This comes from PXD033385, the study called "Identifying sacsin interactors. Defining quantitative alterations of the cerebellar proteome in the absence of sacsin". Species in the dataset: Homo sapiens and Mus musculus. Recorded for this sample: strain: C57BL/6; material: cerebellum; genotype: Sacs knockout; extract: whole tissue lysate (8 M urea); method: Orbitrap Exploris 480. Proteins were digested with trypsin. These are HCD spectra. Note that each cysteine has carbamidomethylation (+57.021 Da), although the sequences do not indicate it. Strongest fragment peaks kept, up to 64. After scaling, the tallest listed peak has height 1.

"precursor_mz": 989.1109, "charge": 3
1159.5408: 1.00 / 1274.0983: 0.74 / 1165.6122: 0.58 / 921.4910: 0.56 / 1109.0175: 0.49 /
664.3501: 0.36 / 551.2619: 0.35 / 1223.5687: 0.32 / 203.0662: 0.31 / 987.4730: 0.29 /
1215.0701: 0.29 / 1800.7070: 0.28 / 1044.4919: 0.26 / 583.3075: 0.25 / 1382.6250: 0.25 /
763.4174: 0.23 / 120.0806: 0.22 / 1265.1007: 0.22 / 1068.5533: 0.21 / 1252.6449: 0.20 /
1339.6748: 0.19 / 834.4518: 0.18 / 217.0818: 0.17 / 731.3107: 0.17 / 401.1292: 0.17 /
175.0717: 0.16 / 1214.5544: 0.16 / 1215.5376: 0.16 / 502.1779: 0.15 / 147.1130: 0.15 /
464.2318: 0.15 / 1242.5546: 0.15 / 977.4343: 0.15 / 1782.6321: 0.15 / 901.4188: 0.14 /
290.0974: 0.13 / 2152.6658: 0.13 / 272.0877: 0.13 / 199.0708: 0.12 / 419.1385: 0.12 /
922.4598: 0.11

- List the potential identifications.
  * SDSETQTENSDREFSSPFSAVISTSEK - 99%

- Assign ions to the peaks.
  147.1130 → y1
464.2318 → y4
551.2619 → y5
664.3501 → y6
763.4174 → y7
834.4518 → y8
921.4910 → y9
1068.5533 → y10
1165.6122 → y11
583.3075 → y11^2
1252.6449 → y12
1339.6748 → y13
987.4730 → y18^2
1044.4919 → y19^2
1109.0175 → y20^2
1159.5408 → y21^2
1223.5687 → y22^2
1274.0983 → y23^2
203.0662 → b2
290.0974 → b3
419.1385 → b4
1800.7070 → b16
1214.5544 → y22-18^2
1215.0701 → y22-17^2
1265.1007 → y23-18^2
272.0877 → b3-18
401.1292 → b4-18
502.1779 → b5-18
1242.5546 → b23-18^2
175.0717 → a2
199.0708 → int. SE-18
217.0818 → int. SE
120.0806 → imm F